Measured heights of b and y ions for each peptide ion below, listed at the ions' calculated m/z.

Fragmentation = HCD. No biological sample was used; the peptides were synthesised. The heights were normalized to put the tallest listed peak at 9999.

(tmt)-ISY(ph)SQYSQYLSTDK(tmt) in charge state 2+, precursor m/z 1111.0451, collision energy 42
```text
343.254 = 6000 b1
376.276 = 9999 y1
430.286 = 3899 b2
491.303 = 1800 y2
592.350 = 1500 y3
673.316 = 1200 b3
679.382 = 3501 y4
760.348 = 1400 b4
792.466 = 1500 y5
888.407 = 2400 b5
955.530 = 900 y6
1051.470 = 1100 b6
1083.588 = 300 y7
1138.502 = 200 b7
1170.620 = 600 y8
1266.561 = 500 b8
1333.684 = 200 y9
1429.624 = 300 b9
```

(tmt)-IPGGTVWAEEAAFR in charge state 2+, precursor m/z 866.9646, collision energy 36
```text
175.119 = 1400 y1
322.187 = 300 y2
343.254 = 9999 b1
393.224 = 300 y3
440.307 = 100 b2
464.262 = 1700 y4
497.328 = 100 b3
593.304 = 1000 y5
655.398 = 400 b5
695.841 = 200 y13 2+
722.347 = 200 y6
754.466 = 700 b6
793.384 = 600 y7
940.545 = 200 b7
979.463 = 700 y8
1011.582 = 100 b8
1078.532 = 200 y9
1236.601 = 100 y11
1293.622 = 300 y12
1390.675 = 2700 y13
```

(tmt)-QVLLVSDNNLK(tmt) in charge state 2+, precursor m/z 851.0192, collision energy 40
```text
358.229 = 9999 b1
376.276 = 3401 y1
457.297 = 6098 b2
489.360 = 1200 y2
570.381 = 5200 b3
603.403 = 500 y3
683.465 = 2600 b4
717.446 = 1200 y4
782.534 = 700 b5
832.473 = 300 y5
869.566 = 100 b6
919.505 = 800 y6
984.593 = 300 b7
1018.573 = 400 y7
1098.636 = 100 b8
1131.657 = 300 y8
1244.741 = 200 y9
```

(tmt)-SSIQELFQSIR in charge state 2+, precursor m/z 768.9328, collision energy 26
```text
175.119 = 9999 y1
288.203 = 1200 y2
317.202 = 4899 b1
375.235 = 1500 y3
404.234 = 3401 b2
503.294 = 1200 y4
517.318 = 4699 b3
645.377 = 3701 b4
650.362 = 2300 y5
763.446 = 6298 y6
774.419 = 8798 b5
887.504 = 6000 b6
892.489 = 2300 y7
1020.547 = 4199 y8
1034.572 = 4799 b7
1133.631 = 1999 y9
1162.631 = 5400 b8
1220.663 = 4299 y10
1249.663 = 2400 b9
1362.747 = 2199 b10
```

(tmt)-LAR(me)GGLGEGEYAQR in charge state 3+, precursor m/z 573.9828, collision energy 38
```text
175.119 = 6601 y1
292.708 = 1000 b3 2+
303.178 = 900 y2
343.254 = 1200 b1
349.729 = 500 b5 2+
374.215 = 1800 y3
414.291 = 1100 b2
499.303 = 2300 b8 2+
527.814 = 2199 b9 2+
537.278 = 3798 y4
592.335 = 9999 b10 2+
673.867 = 3701 b11 2+
689.347 = 700 y13 2+
709.385 = 2500 b12 2+
723.342 = 4299 y6
773.415 = 2099 b13 2+
852.385 = 1200 y7
909.406 = 2800 y8
1136.533 = 1100 y11
1183.663 = 1000 b10
```

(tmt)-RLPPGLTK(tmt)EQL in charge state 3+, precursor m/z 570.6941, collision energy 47
```text
132.102 = 1400 y1
193.639 = 6498 b1 2+
250.181 = 600 b2 2+
260.160 = 300 y2
298.708 = 1999 b3 2+
347.234 = 1300 b4 2+
375.745 = 2700 b5 2+
386.271 = 9999 b1
432.287 = 1400 b6 2+
482.811 = 800 b7 2+
499.355 = 1500 b2
557.837 = 300 y8 2+
596.408 = 200 b3
606.363 = 400 y9 2+
661.440 = 300 b8 2+
725.961 = 200 b9 2+
746.461 = 1200 y4
750.482 = 1600 b5
847.509 = 1200 y5
863.566 = 500 b6
964.614 = 800 b7
1017.614 = 500 y7
1114.667 = 600 y8
1211.720 = 200 y9
```

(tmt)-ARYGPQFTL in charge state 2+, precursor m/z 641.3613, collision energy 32
```text
132.102 = 800 y1
233.150 = 4899 y2
301.207 = 500 b1
339.200 = 500 b4 2+
380.218 = 700 y3
387.727 = 2600 b5 2+
451.756 = 6098 b6 2+
457.308 = 1100 b2
525.290 = 7299 b7 2+
575.814 = 9999 b8 2+
605.329 = 600 y5
662.351 = 300 y6
677.393 = 700 b4
774.446 = 200 b5
902.505 = 1600 b6
981.515 = 400 y8
1049.573 = 1000 b7
1150.621 = 200 b8
```

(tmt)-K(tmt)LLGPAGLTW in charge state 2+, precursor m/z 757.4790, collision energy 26
```text
205.097 = 400 y1
306.145 = 1300 y2
519.857 = 1000 b6 2+
548.368 = 1800 b7 2+
587.428 = 400 b1
604.910 = 6201 b8 2+
644.340 = 400 y6
655.434 = 9999 b9 2+
700.512 = 400 b2
701.362 = 800 y7
813.596 = 1300 b3
814.446 = 200 y8
870.618 = 700 b4
927.530 = 100 y9
1038.708 = 400 b6
1095.729 = 400 b7
1208.813 = 1400 b8
1309.861 = 200 b9
```

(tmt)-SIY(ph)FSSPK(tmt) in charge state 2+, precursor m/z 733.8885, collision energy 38
```text
317.202 = 5297 b1
376.276 = 2099 y1
430.286 = 3300 b2
473.328 = 9999 y2
560.361 = 2099 y3
647.393 = 2600 y4
673.316 = 1700 b3
794.461 = 1800 y5
820.384 = 1000 b4
907.416 = 700 b5
994.448 = 700 b6
1037.491 = 700 y6
1091.501 = 200 b7
1150.575 = 600 y7
```

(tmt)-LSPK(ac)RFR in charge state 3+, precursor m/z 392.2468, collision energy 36
```text
175.119 = 5000 y1
322.187 = 3601 y2
343.254 = 6298 b1
373.227 = 2199 y5 2+
416.743 = 3100 y6 2+
427.276 = 2199 b5 2+
430.286 = 9999 b2
527.339 = 200 b3
697.445 = 700 b4
745.447 = 500 y5
832.479 = 500 y6
```

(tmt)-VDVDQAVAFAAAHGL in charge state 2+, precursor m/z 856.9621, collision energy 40
```text
189.123 = 200 y2
326.182 = 5400 y3
329.239 = 1400 b1
397.219 = 500 y4
428.737 = 200 y9 2+
444.266 = 4799 b2
468.257 = 400 y5
539.294 = 200 y6
543.334 = 1600 b3
658.361 = 6201 b4
686.362 = 100 y7
786.419 = 5097 b5
856.468 = 600 y9
857.457 = 9999 b6
956.525 = 4299 b7
1027.562 = 4199 b8
1174.631 = 1300 b9
1245.668 = 900 b10
1316.705 = 500 b11
```

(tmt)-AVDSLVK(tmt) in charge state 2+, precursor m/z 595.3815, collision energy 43
```text
301.207 = 7997 b1
376.276 = 8398 y1
400.276 = 3300 b2
475.344 = 4199 y2
515.303 = 9999 b3
588.428 = 1300 y3
602.335 = 6098 b4
675.460 = 5200 y4
715.419 = 4799 b5
790.487 = 1899 y5
814.487 = 2300 b6
889.556 = 1500 y6
```

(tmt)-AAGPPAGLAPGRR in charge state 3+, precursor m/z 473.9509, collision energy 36
```text
175.119 = 2800 y1
243.151 = 2099 y4 2+
278.669 = 1100 y5 2+
301.207 = 600 b1
335.211 = 300 y6 2+
363.722 = 400 y7 2+
372.244 = 800 b2
388.242 = 200 y3
429.266 = 9999 b3
447.767 = 300 y9 2+
485.294 = 3100 y4
496.293 = 800 y10 2+
524.804 = 600 y11 2+
526.319 = 800 b4
556.331 = 1200 y5
560.323 = 700 y12 2+
623.371 = 800 b5
669.415 = 200 y6
694.409 = 800 b6
726.437 = 900 y7
751.430 = 5000 b7
797.474 = 600 y8
864.514 = 700 b8
894.527 = 700 y9
935.551 = 400 b9
```

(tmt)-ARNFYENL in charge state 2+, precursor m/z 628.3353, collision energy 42
```text
132.102 = 1428 y1
246.145 = 1587 y2
301.207 = 1111 b1
359.714 = 3491 b4 2+
441.245 = 4443 b5 2+
457.308 = 952 b2
505.766 = 9999 b6 2+
562.788 = 3967 b7 2+
718.420 = 1587 b4
881.483 = 1587 b5
1010.526 = 1428 b6
1124.569 = 952 b7
```